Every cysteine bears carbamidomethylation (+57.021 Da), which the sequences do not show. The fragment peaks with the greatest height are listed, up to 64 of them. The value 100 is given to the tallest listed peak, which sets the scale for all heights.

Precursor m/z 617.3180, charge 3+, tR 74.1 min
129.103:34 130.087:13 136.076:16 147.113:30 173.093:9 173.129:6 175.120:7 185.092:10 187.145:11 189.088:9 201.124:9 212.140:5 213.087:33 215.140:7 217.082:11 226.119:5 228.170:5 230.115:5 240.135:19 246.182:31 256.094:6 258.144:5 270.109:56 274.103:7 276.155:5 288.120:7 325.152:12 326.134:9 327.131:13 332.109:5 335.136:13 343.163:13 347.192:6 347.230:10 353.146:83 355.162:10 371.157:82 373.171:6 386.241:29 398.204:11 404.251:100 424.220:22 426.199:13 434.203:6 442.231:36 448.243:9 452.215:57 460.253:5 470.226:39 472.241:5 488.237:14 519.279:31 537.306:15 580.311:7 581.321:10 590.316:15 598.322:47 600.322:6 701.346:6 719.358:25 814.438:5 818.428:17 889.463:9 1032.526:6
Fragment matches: -
Top candidate: none found
Observed mass: 1848.932 Da

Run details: The protease here was trypsin. Note that the data were acquired on Q Exactive HF with HCD fragmentation.